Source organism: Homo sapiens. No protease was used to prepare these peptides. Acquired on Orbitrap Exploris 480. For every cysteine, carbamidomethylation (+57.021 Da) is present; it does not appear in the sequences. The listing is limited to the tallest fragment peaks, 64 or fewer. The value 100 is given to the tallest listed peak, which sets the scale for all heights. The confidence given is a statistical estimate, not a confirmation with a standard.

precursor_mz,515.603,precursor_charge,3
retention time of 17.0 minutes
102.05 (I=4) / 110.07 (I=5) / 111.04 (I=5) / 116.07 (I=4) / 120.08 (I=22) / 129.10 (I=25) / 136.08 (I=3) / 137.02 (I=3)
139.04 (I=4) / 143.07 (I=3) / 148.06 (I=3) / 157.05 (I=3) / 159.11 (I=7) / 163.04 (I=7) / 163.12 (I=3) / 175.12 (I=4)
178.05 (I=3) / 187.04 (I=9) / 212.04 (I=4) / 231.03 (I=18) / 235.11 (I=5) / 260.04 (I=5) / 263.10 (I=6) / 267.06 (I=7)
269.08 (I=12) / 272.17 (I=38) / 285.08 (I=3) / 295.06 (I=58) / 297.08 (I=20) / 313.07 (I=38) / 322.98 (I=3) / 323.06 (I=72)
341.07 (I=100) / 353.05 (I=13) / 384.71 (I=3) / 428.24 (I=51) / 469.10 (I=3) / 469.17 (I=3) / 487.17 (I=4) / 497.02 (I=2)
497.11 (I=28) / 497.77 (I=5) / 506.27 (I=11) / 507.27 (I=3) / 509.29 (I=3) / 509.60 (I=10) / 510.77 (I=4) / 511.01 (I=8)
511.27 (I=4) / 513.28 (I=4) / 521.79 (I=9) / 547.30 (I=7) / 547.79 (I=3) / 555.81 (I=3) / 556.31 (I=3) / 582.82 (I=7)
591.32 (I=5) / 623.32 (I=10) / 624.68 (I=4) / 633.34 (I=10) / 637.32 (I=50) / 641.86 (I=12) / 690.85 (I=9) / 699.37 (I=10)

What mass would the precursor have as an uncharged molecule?
In daltons, 1543.787, from (m/z − 1.00728) × 3.

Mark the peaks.
175.12 y1 +R, 272.17 y2 +P, 384.71 y7++, 506.27 y9++ +SR, 555.81 y10++ +V, 591.32 y11++ +A, 641.86 y12++ +T, 428.24 y12+++, 699.37 y13++ +D, 263.10 b2 +FD, 637.32 b12++, 497.77 y9-NH3++, 547.30 y10-NH3++, 582.82 y11-NH3++, 633.34 y12-NH3++, 690.85 y13-NH3++, 235.11 a2, 509.60 parent-H2O+++, 102.05 imm. E, 120.08 imm. F, 556.31 y10++ iso1

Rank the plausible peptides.
FDTAVSRPGRGEPR 99%